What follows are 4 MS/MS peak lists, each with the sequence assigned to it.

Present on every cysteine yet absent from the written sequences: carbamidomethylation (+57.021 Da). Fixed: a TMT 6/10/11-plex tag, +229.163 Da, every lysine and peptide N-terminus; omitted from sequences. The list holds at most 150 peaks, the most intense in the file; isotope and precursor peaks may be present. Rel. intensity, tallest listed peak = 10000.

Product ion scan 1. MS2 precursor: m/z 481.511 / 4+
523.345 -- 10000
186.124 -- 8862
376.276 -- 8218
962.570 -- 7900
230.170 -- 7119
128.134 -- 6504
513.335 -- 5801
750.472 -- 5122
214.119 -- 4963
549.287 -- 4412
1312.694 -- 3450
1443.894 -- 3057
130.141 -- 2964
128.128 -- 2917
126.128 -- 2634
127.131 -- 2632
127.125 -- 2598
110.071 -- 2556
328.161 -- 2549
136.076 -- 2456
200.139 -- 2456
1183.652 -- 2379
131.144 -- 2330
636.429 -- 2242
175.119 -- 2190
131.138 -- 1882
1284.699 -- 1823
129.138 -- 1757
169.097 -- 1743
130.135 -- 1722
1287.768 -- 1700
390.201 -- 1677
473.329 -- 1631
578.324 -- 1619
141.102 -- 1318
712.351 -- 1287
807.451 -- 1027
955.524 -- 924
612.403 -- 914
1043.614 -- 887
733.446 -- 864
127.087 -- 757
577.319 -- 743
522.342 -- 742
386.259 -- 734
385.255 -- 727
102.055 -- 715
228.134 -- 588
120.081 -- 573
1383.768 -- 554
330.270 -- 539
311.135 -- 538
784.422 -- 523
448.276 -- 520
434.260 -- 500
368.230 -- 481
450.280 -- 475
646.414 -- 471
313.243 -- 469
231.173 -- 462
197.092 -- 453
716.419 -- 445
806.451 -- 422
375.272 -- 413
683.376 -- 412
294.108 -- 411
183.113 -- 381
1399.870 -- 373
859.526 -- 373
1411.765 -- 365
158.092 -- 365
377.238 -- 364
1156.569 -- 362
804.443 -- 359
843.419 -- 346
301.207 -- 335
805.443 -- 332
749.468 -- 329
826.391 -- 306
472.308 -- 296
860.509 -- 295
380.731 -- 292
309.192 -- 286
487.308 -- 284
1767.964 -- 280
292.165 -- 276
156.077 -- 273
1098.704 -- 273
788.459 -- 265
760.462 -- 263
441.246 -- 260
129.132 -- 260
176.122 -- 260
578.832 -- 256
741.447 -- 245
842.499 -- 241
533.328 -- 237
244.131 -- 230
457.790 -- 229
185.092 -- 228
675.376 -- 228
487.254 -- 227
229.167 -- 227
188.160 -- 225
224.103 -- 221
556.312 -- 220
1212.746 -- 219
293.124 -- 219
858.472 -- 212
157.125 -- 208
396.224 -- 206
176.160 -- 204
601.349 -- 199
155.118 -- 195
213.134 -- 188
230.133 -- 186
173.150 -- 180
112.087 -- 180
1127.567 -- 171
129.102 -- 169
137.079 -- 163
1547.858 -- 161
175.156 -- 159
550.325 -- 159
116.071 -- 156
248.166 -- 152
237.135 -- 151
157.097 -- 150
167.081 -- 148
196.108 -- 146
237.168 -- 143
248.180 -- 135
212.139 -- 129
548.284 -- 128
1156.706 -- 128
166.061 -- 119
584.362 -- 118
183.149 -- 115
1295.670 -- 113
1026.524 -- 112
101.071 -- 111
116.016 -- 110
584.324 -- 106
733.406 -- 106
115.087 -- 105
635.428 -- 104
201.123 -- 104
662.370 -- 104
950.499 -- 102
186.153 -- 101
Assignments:
  376.28 y1
  473.33 y2
  237.17 y2^2+
  858.47 y5
  955.52 y6
  390.20 b1
  487.25 b2
  683.38 b4
  784.42 b5
  584.36 y3-NH3
  950.50 b7-H2O
  556.31 a3
  101.07 Imm-Q
  230.17 intact tag
  126.13 reporter
  127.13 reporter
  127.13 reporter
  128.13 reporter
  128.13 reporter
  129.13 reporter
  129.14 reporter
  130.14 reporter
  130.14 reporter
  131.14 reporter
  131.14 reporter
  231.17 intact tag iso1
Proposed sequence: CPPVTPSPPCQPK
Confidence: 0.90
Formula: C79[13C]8H141N19[15N]2O23S2
Calculated monoisotopic mass: 1922.0160 Da
Bonds covered: 8 of 12

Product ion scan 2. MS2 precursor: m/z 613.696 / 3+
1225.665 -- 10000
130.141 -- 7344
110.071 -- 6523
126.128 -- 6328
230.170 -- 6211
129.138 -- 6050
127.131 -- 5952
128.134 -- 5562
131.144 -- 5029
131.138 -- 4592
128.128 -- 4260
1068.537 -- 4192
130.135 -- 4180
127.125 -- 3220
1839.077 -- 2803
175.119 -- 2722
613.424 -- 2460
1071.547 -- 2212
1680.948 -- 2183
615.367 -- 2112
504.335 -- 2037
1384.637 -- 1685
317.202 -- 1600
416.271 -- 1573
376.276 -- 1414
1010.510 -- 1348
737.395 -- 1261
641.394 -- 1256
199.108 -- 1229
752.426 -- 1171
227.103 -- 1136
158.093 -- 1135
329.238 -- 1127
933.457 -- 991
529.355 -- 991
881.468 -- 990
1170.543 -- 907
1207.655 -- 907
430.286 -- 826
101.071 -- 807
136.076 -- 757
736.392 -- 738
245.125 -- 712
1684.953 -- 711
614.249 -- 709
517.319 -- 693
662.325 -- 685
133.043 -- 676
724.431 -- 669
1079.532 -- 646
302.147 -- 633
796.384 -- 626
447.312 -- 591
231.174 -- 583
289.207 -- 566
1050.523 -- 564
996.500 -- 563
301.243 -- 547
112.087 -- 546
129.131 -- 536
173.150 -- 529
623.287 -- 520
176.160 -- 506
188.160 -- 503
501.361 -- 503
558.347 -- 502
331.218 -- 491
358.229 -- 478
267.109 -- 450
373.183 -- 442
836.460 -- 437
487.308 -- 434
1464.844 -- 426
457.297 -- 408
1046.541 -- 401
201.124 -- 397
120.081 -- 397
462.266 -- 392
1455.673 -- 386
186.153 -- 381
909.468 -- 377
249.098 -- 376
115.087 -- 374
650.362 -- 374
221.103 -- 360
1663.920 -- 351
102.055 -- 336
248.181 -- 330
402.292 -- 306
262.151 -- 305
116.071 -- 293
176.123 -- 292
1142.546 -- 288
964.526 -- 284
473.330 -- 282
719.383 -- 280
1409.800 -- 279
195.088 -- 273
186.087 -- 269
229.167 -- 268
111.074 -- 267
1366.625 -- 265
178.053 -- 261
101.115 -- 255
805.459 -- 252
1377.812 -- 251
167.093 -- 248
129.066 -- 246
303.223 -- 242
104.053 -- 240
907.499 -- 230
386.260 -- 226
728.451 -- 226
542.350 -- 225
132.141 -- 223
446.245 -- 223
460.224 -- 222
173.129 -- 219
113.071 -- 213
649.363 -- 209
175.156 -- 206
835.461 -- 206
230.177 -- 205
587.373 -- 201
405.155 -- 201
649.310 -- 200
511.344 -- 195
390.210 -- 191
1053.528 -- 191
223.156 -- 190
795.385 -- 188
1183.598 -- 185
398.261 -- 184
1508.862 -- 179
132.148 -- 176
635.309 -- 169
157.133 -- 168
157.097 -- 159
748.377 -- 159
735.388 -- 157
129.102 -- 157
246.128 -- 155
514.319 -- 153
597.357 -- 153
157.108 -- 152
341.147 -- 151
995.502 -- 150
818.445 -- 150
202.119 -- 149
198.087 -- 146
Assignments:
  175.12 y1
  262.15 y2
  462.27 y4
  1409.80 y10
  1508.86 y11
  331.22 b1
  430.29 b2
  487.31 b3
  615.37 b4
  728.45 b5
  1377.81 b8
  1464.84 b9
  157.11 y1-H2O
  158.09 y1-NH3
  245.13 y2-NH3
  597.36 b4-H2O
  303.22 a1
  402.29 a2
  587.37 a4
  1839.08 precursor
  101.07 Imm-Q
  102.06 Imm-E
  112.09 Imm-R-NH3
  136.08 Imm-Y
  230.17 intact tag
  126.13 reporter
  127.13 reporter
  127.13 reporter
  128.13 reporter
  128.13 reporter
  129.13 reporter
  129.14 reporter
  130.14 reporter
  130.14 reporter
  131.14 reporter
  131.14 reporter
  132.14 reporter iso1
  132.15 reporter iso1
  176.12 y1 iso1
  231.17 intact tag iso1
  246.13 y2-NH3 iso1
Proposed sequence: TVGQLYKESLSR
Confidence: 0.90
Formula: C76[13C]8H141N19[15N]2O24
Calculated monoisotopic mass: 1838.0667 Da
Bonds covered: 9 of 11

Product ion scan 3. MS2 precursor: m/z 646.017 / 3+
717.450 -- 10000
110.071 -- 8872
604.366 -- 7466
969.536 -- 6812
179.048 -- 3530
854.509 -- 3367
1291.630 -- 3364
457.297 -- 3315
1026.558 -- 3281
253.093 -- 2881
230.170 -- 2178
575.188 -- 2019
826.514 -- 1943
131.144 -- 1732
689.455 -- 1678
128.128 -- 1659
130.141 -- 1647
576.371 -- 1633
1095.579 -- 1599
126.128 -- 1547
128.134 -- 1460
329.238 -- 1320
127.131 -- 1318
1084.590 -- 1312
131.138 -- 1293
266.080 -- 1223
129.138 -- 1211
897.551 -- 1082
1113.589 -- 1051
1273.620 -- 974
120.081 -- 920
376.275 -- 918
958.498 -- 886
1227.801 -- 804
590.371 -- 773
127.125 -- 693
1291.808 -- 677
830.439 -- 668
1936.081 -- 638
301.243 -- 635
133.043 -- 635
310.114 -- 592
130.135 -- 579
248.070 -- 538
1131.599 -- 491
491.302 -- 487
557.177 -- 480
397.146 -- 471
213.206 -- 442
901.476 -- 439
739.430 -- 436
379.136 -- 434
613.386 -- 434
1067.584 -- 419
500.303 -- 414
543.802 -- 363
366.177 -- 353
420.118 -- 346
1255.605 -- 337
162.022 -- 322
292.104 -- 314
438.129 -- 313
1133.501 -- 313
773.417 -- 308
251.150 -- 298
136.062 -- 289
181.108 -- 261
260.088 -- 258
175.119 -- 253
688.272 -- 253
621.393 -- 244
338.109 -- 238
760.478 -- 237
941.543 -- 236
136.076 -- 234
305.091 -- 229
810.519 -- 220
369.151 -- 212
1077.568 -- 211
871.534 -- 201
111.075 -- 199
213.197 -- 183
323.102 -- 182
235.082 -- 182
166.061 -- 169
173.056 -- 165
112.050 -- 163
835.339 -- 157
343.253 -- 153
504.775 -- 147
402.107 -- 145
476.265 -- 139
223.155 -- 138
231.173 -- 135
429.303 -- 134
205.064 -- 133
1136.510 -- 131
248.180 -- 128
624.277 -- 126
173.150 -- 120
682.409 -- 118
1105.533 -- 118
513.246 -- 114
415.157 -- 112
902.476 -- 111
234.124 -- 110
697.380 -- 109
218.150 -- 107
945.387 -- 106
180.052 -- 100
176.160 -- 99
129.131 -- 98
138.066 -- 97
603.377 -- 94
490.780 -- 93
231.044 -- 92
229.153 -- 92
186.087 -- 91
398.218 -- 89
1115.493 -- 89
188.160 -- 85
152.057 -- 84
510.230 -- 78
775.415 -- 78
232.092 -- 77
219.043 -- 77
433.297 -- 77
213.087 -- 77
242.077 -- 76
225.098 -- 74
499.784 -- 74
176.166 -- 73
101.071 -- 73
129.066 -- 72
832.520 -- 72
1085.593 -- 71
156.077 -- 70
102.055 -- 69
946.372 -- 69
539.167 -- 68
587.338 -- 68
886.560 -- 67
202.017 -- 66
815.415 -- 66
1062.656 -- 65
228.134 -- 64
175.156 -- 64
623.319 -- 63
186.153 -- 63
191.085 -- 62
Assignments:
  376.28 y1
  491.30 y2
  590.37 y3
  760.48 y5
  500.30 b3
  613.39 b4
  773.42 b5
  830.44 b6
  901.48 b7
  958.50 b8
  1105.53 b9
  101.07 Imm-Q
  133.04 Imm-C(cam)
  230.17 intact tag
  126.13 reporter
  127.13 reporter
  127.13 reporter
  128.13 reporter
  128.13 reporter
  129.13 reporter
  129.14 reporter
  130.14 reporter
  130.14 reporter
  131.14 reporter
  131.14 reporter
  231.17 intact tag iso1
  902.48 b7 iso1
Proposed sequence: AAQLCGAGM(+15.99)AAVVDK
Confidence: 0.90
Formula: C76[13C]8H144N20[15N]2O25S2
Calculated monoisotopic mass: 1935.0323 Da
Bonds covered: 11 of 14

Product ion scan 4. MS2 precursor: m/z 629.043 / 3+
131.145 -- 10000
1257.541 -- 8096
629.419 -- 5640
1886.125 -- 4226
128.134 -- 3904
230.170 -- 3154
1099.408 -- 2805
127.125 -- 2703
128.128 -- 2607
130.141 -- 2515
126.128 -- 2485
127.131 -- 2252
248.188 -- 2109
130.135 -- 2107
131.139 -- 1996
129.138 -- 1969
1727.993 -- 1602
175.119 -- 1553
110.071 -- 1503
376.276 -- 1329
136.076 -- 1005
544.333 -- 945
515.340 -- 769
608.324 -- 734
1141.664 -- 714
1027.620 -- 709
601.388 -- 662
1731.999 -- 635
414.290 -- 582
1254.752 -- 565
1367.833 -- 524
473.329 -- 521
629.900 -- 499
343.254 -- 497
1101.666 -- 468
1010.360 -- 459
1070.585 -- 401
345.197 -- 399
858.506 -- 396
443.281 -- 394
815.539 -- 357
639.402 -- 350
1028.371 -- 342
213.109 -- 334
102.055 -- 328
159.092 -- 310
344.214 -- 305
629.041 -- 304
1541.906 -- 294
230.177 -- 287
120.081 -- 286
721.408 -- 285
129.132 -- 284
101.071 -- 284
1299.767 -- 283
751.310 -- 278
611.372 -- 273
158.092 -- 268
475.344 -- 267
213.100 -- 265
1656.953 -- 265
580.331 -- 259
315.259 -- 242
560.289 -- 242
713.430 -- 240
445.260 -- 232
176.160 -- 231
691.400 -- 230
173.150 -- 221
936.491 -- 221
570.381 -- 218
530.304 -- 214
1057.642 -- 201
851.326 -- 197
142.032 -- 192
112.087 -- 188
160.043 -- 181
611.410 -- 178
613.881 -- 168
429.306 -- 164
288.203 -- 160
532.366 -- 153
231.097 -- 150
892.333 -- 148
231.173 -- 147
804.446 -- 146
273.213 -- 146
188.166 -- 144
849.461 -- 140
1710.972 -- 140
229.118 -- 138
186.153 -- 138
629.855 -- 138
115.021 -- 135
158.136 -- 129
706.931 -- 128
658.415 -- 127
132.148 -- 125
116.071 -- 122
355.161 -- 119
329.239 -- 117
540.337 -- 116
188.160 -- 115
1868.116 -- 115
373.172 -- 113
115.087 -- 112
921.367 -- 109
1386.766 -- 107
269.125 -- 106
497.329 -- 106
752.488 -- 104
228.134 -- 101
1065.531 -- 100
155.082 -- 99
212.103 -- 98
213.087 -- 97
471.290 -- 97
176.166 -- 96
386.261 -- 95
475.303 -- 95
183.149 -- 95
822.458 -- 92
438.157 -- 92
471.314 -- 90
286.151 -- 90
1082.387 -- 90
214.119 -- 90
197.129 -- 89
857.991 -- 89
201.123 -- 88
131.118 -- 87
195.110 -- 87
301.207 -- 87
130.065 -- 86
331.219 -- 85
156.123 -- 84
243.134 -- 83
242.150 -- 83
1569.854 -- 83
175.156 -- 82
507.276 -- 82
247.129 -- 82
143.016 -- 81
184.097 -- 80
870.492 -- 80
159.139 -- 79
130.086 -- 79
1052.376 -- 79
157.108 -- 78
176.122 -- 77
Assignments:
  175.12 y1
  858.51 y7
  1070.59 y9
  345.20 b1
  815.54 b3
  1027.62 b5
  1141.66 b6
  1254.75 b7
  1367.83 b8
  157.11 y1-H2O
  158.09 y1-NH3
  286.15 y2-H2O
  629.04 precursor^3+
  102.06 Imm-E
  112.09 Imm-R-NH3
  230.17 intact tag
  126.13 reporter
  127.13 reporter
  127.13 reporter
  128.13 reporter
  128.13 reporter
  129.13 reporter
  129.14 reporter
  130.14 reporter
  130.14 reporter
  131.14 reporter
  131.15 reporter
  132.15 reporter iso1
  176.12 y1 iso1
  231.17 intact tag iso1
Proposed sequence: DLKPDNILITER
Confidence: 0.90
Formula: C78[13C]8H147N19[15N]2O25
Calculated monoisotopic mass: 1884.1086 Da
Bonds covered: 7 of 11

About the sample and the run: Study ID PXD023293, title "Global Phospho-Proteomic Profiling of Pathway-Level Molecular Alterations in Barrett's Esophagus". The origin of the sample is Homo sapiens. Enzyme: trypsin. Analysis was carried out on Q Exactive HF-X. Processing: isotope clusters collapsed and converted to charge 1; other peaks left as measured.